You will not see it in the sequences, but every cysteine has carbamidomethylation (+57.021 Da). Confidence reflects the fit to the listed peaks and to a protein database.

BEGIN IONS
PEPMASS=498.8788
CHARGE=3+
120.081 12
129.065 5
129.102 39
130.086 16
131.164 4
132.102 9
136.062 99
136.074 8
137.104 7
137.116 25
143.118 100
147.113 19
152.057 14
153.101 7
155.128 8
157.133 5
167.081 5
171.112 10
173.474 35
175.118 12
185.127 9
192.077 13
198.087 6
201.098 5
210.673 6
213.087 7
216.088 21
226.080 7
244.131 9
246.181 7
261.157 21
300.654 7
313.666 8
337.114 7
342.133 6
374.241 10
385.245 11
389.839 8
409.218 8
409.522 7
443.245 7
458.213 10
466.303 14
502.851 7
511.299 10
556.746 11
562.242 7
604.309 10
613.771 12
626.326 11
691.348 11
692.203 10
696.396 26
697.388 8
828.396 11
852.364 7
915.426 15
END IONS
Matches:
- GLNS(+79.97)QSSDDHLNK, probability 0.95
Modifications: phosphorylation on S4; Molecular formula: C56H92N19O27P; Precursor mass error: -0.1 ppm
Marked peaks: 147.113 is y1, 261.157 is y2, 374.241 is y3, 511.299 is y4, 626.326 is y5, 313.666 is y5++, 828.396 is y7, 915.426 is y8, 458.213 is y8++, 171.112 is b2, 129.102 is y1-H2O, 130.086 is y1-NH3, 244.131 is y2-NH3, 556.746 is y10-H3PO4++, 613.771 is y11-H3PO4++, 153.101 is b2-H2O, 143.118 is a2

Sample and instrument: Sample organism: Homo sapiens. MS used: Orbitrap Fusion.